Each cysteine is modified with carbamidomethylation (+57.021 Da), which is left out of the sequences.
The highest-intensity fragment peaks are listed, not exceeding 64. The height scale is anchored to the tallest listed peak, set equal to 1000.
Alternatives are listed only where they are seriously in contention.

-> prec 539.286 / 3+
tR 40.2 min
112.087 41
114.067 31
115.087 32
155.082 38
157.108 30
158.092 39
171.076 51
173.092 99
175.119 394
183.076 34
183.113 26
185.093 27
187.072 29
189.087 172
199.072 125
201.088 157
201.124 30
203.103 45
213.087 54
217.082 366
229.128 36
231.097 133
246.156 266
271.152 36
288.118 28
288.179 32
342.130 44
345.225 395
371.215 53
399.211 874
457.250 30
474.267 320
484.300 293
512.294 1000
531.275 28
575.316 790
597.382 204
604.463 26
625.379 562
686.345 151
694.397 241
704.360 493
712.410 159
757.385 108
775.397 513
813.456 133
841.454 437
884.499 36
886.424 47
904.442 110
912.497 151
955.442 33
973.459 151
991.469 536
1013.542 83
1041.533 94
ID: RNQLISEAETEVAR
ID confidence: almost certain
Modified residues: none; Matched intensity: 96%; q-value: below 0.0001; Neutral mass: 1614.836 Da
Labelled peaks:
112.087 → immonium R-NH3
157.108 → y1-H2O
158.092 → y1-NH3
173.092 → int EA-CO
175.119 → y1
183.076 → int EA-H2O
183.113 → int IS-H2O
189.087 → int SE-CO
199.072 → int SE-H2O
201.088 → int EA
201.124 → int IS
203.103 → int ET-CO
213.087 → int ET-H2O
217.082 → int SE
229.128 → y2-NH3
231.097 → int ET
246.156 → y2
271.152 → b2
288.118 → int SEA
345.225 → y3
371.215 → a3
399.211 → b3
474.267 → y4
484.300 → a4
512.294 → b4
575.316 → y5
597.382 → a5
625.379 → b5
686.345 → y6-H2O
694.397 → b6-H2O
704.360 → y6
712.410 → b6
757.385 → y7-H2O
775.397 → y7
813.456 → a7
841.454 → b7
884.499 → a8
886.424 → y8-H2O
904.442 → y8
912.497 → b8
973.459 → y9-H2O
991.469 → y9
1013.542 → a9
1041.533 → b9

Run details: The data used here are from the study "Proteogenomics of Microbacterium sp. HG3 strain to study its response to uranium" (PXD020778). This one is from Microbacterium sp. Sample conditions: strain: HG3. The peptides result from digestion with trypsin. The spectra were recorded on Q Exactive HF.